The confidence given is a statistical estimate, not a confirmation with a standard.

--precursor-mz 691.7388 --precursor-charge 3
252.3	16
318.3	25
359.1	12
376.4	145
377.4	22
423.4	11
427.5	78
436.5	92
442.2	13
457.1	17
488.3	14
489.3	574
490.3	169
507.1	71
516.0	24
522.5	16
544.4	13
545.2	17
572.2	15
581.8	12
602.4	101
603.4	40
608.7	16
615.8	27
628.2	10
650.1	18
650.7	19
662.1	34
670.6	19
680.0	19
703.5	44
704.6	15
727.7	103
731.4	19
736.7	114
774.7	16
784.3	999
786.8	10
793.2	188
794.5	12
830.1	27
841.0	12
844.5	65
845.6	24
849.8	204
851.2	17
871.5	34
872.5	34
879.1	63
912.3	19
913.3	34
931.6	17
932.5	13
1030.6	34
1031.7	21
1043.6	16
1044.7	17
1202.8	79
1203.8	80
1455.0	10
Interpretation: [+229.1629]-SIDWLSVGDPATIIK[+229.1629], probability 0.99
Molecular formula: C90[13C]8H159N19[15N]2O27
Matched intensity: 80%
Bond coverage: 8 of 14
Protein match: Transmembrane 9 superfamily member (PAPYR_7008, A0ABQ8UI02)
Position in protein: 202-216
Protein's organism: Paratrimastix pyriformis
Neutral mass: 2072.195 Da
Specificity: one end was not made by the enzyme
Residues the ladder does not order: I2-L5, S6-V7, G8-D9, P10-A11
What each peak is:
b13-H2O++: 784.3
y2: 489.3
b14++: 849.8
b13++: 793.2
y2 13C: 490.3
y1: 376.4
b12++: 736.7
b12-H2O++: 727.7
y3: 602.4
y6++: 436.5
b9: 1202.8
b5: 844.5
y14++: 879.1
y4: 703.5
y3 13C: 603.4
b7: 1030.6
y6: 871.5
y10++: 615.8
b7++: 516.0
b5 13C: 845.6
y1 13C: 377.4
b7 13C: 1031.7
y4 13C: 704.6

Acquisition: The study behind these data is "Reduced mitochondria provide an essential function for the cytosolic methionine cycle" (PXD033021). Species of origin: Paratrimastix pyriformis. Experimental condition: material: cells; tmt channels: differential centrifugation subcellular fractions (LOPIT). Proteins were cut into peptides with trypsin. These are CID spectra acquired on Orbitrap Fusion. Fragments were measured at unit resolution, so match them within 0.5 m/z.